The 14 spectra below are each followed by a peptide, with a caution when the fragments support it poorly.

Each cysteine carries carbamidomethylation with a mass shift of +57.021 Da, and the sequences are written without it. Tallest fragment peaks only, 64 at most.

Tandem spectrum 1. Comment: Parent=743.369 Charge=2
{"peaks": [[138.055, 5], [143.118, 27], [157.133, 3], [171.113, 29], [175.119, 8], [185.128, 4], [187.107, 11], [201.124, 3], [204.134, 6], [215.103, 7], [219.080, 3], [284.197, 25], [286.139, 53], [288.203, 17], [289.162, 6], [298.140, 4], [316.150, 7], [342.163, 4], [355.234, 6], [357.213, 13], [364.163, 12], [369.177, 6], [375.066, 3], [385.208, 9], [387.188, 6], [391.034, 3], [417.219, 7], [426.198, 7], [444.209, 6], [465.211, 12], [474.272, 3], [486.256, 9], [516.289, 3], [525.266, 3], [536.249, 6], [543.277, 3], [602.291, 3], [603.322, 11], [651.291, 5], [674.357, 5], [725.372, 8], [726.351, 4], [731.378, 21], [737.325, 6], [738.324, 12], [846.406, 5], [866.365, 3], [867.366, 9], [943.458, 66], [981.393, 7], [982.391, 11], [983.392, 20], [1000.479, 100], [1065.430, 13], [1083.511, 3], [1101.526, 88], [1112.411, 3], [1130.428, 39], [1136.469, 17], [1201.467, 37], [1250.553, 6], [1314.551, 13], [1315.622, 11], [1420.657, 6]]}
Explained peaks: none made
Assignment: no reliable match

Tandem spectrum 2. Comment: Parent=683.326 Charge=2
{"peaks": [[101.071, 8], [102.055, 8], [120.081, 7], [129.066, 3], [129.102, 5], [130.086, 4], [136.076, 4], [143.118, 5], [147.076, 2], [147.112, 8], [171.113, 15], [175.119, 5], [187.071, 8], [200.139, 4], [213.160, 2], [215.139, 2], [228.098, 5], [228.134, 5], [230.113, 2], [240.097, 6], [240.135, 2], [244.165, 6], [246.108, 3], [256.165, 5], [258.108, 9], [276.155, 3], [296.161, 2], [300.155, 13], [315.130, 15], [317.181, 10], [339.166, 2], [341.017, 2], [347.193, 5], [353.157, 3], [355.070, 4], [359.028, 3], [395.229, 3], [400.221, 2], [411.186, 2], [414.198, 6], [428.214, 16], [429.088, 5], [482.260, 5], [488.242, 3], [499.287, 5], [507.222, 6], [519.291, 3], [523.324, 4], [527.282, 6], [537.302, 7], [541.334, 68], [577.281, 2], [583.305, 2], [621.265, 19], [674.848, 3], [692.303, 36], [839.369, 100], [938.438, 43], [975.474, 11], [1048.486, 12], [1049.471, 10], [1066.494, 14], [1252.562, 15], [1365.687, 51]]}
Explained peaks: none made
Assignment: unknown

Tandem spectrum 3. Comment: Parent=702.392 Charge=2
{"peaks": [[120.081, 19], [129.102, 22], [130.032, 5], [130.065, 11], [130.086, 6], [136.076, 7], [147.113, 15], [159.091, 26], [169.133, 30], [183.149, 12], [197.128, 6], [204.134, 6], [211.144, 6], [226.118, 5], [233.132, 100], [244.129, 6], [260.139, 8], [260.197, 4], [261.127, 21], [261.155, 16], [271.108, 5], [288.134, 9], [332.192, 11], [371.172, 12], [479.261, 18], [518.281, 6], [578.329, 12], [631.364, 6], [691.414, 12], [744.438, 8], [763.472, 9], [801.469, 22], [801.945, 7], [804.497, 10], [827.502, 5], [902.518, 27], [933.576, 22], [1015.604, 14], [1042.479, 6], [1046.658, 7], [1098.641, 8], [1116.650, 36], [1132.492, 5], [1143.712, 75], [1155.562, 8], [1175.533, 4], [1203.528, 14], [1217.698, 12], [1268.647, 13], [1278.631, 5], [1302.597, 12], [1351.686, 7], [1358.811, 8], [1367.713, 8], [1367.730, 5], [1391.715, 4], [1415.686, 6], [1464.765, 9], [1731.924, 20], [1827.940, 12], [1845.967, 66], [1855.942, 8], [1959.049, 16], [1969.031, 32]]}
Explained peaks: 147.11 -> y1 +K, 260.20 -> y2 +L, 631.36 -> y5 +VE(me)E, 801.47 -> y7 +GL, 902.52 -> y8 +T, 1015.60 -> y9 +L, 1116.65 -> y10 +T, 1217.70 -> y11 +T, 288.13 -> b2 +WT, 129.10 -> y1-H2O, 130.09 -> y1-NH3, 1098.64 -> y10-H2O, 371.17 -> b3-H2O, 260.14 -> a2, 159.09 -> Imm-W
Assignment: WTTLTGLVE(me)ELK
Confidence in the match: less likely, 35%
Could also be: WTTLTGLVEE(me)LK, less likely, 35%; something unlisted, less likely, 30%
Positional isomers that this scan does not fully resolve.

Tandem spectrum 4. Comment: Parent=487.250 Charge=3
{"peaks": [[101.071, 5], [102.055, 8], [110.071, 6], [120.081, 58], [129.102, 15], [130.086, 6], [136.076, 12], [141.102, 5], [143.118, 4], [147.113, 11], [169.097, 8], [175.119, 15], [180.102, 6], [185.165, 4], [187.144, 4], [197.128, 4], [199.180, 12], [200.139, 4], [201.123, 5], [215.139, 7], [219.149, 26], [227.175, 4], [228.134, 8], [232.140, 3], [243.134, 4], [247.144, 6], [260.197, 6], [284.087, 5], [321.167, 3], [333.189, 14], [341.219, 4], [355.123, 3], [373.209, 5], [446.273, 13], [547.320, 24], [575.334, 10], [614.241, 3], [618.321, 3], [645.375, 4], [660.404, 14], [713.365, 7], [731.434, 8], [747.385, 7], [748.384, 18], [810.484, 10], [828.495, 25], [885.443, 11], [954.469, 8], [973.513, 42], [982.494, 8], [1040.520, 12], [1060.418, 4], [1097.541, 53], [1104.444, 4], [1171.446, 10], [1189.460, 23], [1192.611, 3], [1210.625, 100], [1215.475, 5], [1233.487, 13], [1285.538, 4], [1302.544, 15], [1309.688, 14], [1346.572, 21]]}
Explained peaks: 175.12 -> y1 +R, 232.14 -> y2 +G, 333.19 -> y3 +T, 446.27 -> y4 +L, 547.32 -> y5 +T, 660.40 -> y6 +L, 828.50 -> y8 +PA, 810.48 -> y8-H2O, 284.09 -> b3-H2O, 355.12 -> b4-H2O, 614.24 -> b7-H2O, 102.06 -> a1
Assignment: EGDASTAPALTLTGR
Confidence in the match: more likely than not, 75%
Could also be: something unlisted, less likely, 25%

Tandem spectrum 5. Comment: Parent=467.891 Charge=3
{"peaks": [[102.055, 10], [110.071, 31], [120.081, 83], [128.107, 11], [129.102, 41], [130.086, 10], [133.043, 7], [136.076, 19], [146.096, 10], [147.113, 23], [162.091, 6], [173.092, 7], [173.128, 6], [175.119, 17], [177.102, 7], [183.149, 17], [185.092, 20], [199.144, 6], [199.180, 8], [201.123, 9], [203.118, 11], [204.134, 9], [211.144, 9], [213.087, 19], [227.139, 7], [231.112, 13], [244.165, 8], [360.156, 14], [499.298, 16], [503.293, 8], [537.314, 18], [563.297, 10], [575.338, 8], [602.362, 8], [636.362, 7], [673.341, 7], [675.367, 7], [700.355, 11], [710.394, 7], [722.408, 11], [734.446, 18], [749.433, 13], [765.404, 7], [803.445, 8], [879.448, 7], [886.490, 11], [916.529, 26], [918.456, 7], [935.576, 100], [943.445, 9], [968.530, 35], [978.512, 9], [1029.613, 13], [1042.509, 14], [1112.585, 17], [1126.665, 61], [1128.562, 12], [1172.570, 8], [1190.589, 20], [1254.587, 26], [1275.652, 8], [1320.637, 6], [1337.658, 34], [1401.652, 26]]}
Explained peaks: 175.12 -> y1 +R, 563.30 -> y4 +QIM(ox), 700.36 -> y5 +H, 943.45 -> y7 +NE, 1042.51 -> y8 +V, 231.11 -> b2 +(+26)-FG, 360.16 -> b3 +E, 499.30 -> y4-CH4SO, 765.40 -> y6-CH4SO, 879.45 -> y7-CH4SO, 978.51 -> y8-CH4SO, 146.10 -> a1, 203.12 -> a2, 1401.65 -> prec, 102.06 -> Imm-E, 110.07 -> Imm-H, 120.08 -> Imm-F
Assignment: (+26)-FGEVNEHQIM(ox)R
Confidence in the match: more likely than not, 65%
Could also be: something unlisted, less likely, 35%

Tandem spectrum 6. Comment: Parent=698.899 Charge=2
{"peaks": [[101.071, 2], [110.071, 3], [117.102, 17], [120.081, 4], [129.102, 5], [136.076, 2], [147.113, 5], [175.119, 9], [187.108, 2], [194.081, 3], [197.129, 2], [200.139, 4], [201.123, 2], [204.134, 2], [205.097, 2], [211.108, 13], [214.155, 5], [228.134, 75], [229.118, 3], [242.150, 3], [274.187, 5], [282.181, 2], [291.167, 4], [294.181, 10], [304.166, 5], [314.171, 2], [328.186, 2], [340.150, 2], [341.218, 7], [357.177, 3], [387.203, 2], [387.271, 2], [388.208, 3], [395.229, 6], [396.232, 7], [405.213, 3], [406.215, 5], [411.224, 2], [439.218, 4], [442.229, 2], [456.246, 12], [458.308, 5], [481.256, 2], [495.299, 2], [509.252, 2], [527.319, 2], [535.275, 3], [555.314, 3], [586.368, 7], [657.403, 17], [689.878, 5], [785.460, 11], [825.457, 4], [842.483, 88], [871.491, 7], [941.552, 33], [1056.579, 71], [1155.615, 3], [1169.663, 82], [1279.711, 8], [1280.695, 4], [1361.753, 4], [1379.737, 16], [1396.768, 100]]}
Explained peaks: 175.12 -> y1 +R, 274.19 -> y2 +V, 387.27 -> y3 +L, 458.31 -> y4 +A, 586.37 -> y5 +Q, 657.40 -> y6 +A, 785.46 -> y7 +Q, 842.48 -> y8 +G, 941.55 -> y9 +V, 1056.58 -> y10 +D, 1169.66 -> y11 +I, 228.13 -> b2 +VQ, 341.22 -> b3 +I, 456.25 -> b4 +D, 555.31 -> b5 +V, 825.46 -> y8-NH3, 1279.71 -> y12-H2O, 1280.70 -> y12-NH3, 211.11 -> b2-NH3, 439.22 -> b4-NH3, 200.14 -> a2, 527.32 -> a5, 201.12 -> int(ID-CO), 214.16 -> int(QI-CO), 229.12 -> int(ID), 242.15 -> int(QI), 328.19 -> int(IDV), 357.18 -> int(QID), 101.07 -> Imm-Q
Assignment: VQIDVGQAQALVR
Confidence in the match: more likely than not, 75%
Could also be: something unlisted, less likely, 25%

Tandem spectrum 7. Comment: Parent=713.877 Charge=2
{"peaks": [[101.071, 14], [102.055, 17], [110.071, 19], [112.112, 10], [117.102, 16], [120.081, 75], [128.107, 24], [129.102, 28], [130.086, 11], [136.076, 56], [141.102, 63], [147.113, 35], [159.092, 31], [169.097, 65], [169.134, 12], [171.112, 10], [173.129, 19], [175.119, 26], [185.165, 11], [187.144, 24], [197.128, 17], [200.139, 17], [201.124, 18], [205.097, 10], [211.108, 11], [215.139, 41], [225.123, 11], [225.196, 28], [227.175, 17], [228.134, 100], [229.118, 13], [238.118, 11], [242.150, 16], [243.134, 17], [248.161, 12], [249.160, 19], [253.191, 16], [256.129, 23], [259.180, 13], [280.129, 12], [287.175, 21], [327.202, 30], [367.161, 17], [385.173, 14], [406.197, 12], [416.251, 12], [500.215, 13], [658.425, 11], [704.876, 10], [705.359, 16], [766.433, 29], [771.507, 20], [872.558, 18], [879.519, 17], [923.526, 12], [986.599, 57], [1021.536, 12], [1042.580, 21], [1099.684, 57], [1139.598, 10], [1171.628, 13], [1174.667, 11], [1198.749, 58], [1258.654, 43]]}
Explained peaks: 147.11 -> y1 +K, 248.16 -> y2 +T, 766.43 -> y6, 879.52 -> y7 +L, 1042.58 -> y8 +Y, 1171.63 -> y9 +E, 1258.65 -> y10 +S, 169.10 -> b2 +(+26)-AA, 256.13 -> b3 +S, 385.17 -> b4 +E, 129.10 -> y1-H2O, 130.09 -> y1-NH3, 238.12 -> b3-H2O, 367.16 -> b4-H2O, 141.10 -> a2, 228.13 -> a3, 704.88 -> prec-H2O^2+, 705.36 -> prec-NH3^2+, 406.20 -> int(EYL), 102.06 -> Imm-E, 136.08 -> Imm-Y
Assignment: (+26)-AASEYLYEILTK
Confidence in the match: more likely than not, 75%
Could also be: something unlisted, less likely, 25%

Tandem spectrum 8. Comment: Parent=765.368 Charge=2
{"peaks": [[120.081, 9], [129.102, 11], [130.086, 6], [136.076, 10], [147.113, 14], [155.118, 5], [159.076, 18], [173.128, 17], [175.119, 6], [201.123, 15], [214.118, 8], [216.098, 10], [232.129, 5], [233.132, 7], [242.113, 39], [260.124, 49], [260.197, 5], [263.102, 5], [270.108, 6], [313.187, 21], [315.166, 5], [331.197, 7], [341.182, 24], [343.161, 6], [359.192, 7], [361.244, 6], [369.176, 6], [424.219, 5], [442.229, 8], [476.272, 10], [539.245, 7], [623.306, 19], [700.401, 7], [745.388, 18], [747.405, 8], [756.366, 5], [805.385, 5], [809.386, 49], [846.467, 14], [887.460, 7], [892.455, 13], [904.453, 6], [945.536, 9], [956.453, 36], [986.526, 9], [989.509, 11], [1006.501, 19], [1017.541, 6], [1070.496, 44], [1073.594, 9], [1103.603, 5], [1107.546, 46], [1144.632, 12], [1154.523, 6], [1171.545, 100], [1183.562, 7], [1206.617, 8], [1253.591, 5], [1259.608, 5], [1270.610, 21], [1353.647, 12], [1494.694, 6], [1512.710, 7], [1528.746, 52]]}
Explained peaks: 147.11 -> y1 +K, 260.20 -> y2 +I, 361.24 -> y3 +T, 476.27 -> y4 +D, 623.31 -> y5 +M(ox), 809.39 -> y6 +W, 956.45 -> y7 +F, 1070.50 -> y8 +N, 1171.55 -> y9 +T, 1270.61 -> y10 +V, 159.08 -> b2 +TG, 260.12 -> b3 +T, 359.19 -> b4 +V, 129.10 -> y1-H2O, 130.09 -> y1-NH3, 745.39 -> y6-CH4SO, 892.46 -> y7-CH4SO, 1006.50 -> y8-CH4SO, 1107.55 -> y9-CH4SO, 1154.52 -> y9-NH3, 1206.62 -> y10-CH4SO, 1253.59 -> y10-NH3, 1353.65 -> y11-H2O, 242.11 -> b3-H2O, 341.18 -> b4-H2O, 442.23 -> b5-H2O, 232.13 -> a3, 331.20 -> a4, 756.37 -> prec-H2O^2+, 173.13 -> int(TV-CO), 201.12 -> int(TV), 216.10 -> int(TN), 315.17 -> int(VTN), 120.08 -> Imm-F
Assignment: TGTVTNFWM(ox)DTIK
Confidence in the match: more likely than not, 75%
Could also be: something unlisted, less likely, 25%

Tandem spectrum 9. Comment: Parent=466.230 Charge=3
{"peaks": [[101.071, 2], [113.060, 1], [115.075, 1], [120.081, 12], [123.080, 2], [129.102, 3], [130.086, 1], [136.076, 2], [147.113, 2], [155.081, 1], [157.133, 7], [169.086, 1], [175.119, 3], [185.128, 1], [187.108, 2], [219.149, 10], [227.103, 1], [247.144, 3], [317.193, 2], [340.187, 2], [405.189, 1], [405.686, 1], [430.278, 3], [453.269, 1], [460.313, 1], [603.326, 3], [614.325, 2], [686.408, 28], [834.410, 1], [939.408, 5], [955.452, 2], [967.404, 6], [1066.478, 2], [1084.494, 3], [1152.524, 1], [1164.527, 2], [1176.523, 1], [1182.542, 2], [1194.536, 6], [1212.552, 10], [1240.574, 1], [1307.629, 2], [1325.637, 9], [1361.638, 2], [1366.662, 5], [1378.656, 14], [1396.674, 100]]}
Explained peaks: 175.12 -> y1 +R, 317.19 -> y3 +AA, 430.28 -> y4 +L, 955.45 -> y9, 1084.49 -> y10 +E, 1212.55 -> y11 +Q, 1325.64 -> y12 +L, 185.13 -> b2 +AL, 967.40 -> b9, 1066.48 -> y10-H2O, 1194.54 -> y11-H2O, 1307.63 -> y12-H2O, 157.13 -> a2, 939.41 -> a9, 1396.67 -> prec, 101.07 -> Imm-Q
Assignment: ALQESLASELAAR plus a calcium ion in place of two protons (+37.947 Da), site not determined
Confidence in the match: highly likely, 90%

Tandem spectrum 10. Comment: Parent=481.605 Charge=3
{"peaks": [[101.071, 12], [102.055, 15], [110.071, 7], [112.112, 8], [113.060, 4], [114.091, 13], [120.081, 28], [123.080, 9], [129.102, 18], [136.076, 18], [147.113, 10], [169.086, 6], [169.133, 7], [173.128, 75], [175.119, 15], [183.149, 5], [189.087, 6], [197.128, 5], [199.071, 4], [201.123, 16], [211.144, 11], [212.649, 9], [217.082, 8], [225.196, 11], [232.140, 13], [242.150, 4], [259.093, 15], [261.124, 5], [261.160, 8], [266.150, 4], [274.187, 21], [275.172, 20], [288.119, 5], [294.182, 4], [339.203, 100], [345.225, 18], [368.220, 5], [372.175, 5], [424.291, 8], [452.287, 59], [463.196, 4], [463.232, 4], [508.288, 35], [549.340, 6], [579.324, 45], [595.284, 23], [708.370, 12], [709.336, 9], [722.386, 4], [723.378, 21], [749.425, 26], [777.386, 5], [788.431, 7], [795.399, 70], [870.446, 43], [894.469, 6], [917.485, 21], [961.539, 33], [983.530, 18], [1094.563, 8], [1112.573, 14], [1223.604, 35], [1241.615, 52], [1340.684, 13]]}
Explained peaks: 175.12 -> y1 +R, 232.14 -> y2 +G, 345.23 -> y3 +L, 508.29 -> y4 +Y, 579.32 -> y5 +A, 708.37 -> y6 +E, 795.40 -> y7 +S, 894.47 -> y8 +V, 211.14 -> b2 +(+26)-IA, 339.20 -> b3 +Q, 452.29 -> b4 +I, 549.34 -> b5 +P, 777.39 -> y7-H2O, 112.11 -> a1, 183.15 -> a2, 424.29 -> a4, 288.12 -> int(SEA), 101.07 -> Imm-Q, 102.06 -> Imm-E, 136.08 -> Imm-Y
Assignment: (+26)-IAQIPVSEAYLGR
Confidence in the match: highly likely, 90%
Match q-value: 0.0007
Stretches of unproven order: I1-A2

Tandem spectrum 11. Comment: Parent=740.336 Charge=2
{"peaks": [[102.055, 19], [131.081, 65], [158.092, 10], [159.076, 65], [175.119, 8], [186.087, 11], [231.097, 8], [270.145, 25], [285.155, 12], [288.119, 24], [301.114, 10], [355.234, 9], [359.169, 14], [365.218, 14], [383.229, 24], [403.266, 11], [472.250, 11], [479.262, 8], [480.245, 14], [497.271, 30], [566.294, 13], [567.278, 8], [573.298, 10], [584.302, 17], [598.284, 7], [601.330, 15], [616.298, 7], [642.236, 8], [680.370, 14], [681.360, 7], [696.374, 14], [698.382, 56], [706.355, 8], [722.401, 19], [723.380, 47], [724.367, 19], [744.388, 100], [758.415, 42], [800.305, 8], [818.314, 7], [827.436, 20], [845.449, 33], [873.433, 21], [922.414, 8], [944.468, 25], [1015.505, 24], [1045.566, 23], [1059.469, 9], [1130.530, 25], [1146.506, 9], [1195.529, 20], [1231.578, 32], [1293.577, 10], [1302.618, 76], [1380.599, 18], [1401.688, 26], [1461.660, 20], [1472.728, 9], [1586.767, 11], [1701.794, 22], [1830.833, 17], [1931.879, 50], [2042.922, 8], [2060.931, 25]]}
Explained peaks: none made
Assignment: unidentified

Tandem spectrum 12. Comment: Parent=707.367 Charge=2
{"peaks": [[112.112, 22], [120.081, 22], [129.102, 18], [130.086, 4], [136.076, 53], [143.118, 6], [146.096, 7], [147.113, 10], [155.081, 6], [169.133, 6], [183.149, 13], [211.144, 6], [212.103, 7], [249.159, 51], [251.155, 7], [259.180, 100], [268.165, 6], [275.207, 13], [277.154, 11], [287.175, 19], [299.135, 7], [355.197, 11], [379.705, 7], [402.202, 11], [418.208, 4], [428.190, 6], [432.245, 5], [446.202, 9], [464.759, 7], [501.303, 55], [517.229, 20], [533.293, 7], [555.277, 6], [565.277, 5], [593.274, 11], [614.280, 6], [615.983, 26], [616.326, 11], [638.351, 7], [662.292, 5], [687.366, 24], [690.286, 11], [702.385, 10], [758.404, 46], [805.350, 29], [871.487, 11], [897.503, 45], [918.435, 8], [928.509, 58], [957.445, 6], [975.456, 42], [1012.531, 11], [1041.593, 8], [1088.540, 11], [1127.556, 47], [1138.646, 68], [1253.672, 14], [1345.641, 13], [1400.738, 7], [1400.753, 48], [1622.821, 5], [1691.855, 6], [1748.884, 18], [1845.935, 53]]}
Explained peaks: 147.11 -> y1 +K, 432.25 -> y4 +GLD, 533.29 -> y5 +T, 897.50 -> y9, 1012.53 -> y10 +D, 1127.56 -> y11 +D, 287.18 -> b2 +(+26)-FI, 402.20 -> b3 +D, 517.23 -> b4 +D, 614.28 -> b5 +P, 129.10 -> y1-H2O, 130.09 -> y1-NH3, 555.28 -> y11-H2O^2+, 146.10 -> a1, 259.18 -> a2, 268.17 -> int(VPA), 120.08 -> Imm-F
Assignment: (+26)-FIDDPVPATGLDK
Confidence in the match: more likely than not, 80%
Could also be: something unlisted, less likely, 20%

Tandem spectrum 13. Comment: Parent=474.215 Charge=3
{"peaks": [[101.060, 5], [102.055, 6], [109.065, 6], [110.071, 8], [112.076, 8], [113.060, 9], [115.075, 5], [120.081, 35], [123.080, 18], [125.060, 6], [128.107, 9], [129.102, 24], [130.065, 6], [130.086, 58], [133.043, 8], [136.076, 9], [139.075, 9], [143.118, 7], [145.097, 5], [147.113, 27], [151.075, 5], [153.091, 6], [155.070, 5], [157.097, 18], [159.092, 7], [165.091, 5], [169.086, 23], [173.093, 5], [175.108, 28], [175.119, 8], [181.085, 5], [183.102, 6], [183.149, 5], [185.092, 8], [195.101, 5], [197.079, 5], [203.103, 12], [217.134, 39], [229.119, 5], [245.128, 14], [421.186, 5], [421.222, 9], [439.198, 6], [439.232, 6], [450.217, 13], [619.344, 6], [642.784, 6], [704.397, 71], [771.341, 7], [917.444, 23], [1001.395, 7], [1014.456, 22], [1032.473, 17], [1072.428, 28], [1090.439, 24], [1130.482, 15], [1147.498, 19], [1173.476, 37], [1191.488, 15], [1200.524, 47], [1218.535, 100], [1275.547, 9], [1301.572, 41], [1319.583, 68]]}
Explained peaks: 147.11 -> y1 +K, 619.34 -> y5, 1032.47 -> y8 +D(ca)LF, 1147.50 -> y9 +D, 1218.54 -> y10 +A, 1319.58 -> y11 +T, 203.10 -> b2 +TT, 129.10 -> y1-H2O, 130.09 -> y1-NH3, 1014.46 -> y8-H2O, 1200.52 -> y10-H2O, 1301.57 -> y11-H2O, 185.09 -> b2-H2O, 175.11 -> a2, 145.10 -> int(TA-CO), 173.09 -> int(TA), 217.13 -> int(FP-CO), 245.13 -> int(FP), 120.08 -> Imm-F
Assignment: TTADDLFPLFDK plus a calcium ion in place of two protons (+37.947 Da), site not determined
Confidence in the match: highly likely, 90%

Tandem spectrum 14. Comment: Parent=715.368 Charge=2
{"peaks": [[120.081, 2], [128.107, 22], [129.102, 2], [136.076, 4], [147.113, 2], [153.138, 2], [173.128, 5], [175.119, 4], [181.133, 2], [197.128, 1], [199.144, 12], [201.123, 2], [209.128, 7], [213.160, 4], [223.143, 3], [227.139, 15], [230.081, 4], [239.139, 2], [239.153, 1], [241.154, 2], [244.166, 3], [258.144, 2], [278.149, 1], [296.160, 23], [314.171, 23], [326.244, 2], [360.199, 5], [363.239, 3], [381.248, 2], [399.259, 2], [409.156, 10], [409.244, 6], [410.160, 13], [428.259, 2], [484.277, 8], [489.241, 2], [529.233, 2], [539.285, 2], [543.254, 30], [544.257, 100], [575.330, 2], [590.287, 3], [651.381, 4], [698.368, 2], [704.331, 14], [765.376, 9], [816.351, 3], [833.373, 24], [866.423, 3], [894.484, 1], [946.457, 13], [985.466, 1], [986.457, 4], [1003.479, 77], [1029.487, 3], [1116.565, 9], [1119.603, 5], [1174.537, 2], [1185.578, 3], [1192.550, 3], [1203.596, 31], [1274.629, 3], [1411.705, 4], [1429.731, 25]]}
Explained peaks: 175.12 -> y1 +R, 360.20 -> y3 +AN, 489.24 -> y4 +E, 590.29 -> y5 +T, 704.33 -> y6 +N, 833.37 -> y7 +E, 946.46 -> y8 +L, 1003.48 -> y9 +G, 1116.57 -> y10 +I, 1203.60 -> y11 +S, 1274.63 -> y12 +A, 227.14 -> b2 +(ac)-LA, 314.17 -> b3 +S, 484.28 -> b5 +IG, 816.35 -> y7-NH3, 985.47 -> y9-H2O, 986.46 -> y9-NH3, 1185.58 -> y11-H2O, 209.13 -> b2-H2O, 296.16 -> b3-H2O, 409.24 -> b4-H2O, 128.11 -> a1, 199.14 -> a2, 1429.73 -> prec, 173.13 -> int(SI-CO), 201.12 -> int(SI), 258.14 -> int(SIG)
Assignment: (ac)-LASIGLENTEANR
Confidence in the match: highly likely, 85%
Could also be: something unlisted, less likely, 15%
Elemental formula: C59H100N18O23
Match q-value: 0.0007
Stretches of unproven order: A11-N12

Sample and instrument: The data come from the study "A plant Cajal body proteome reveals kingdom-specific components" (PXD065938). Species: Nicotiana benthamiana. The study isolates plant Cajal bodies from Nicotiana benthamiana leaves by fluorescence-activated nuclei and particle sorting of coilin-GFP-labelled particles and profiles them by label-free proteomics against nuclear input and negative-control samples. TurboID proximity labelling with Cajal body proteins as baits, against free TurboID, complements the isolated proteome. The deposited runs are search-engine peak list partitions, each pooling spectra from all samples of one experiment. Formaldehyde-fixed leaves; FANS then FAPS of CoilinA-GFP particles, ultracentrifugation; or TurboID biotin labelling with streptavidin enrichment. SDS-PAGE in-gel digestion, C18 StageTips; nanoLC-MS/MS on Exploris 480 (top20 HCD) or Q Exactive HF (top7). Digested with trypsin. Fragment peaks have been charge-reduced to 1+ wherever their charge could be determined.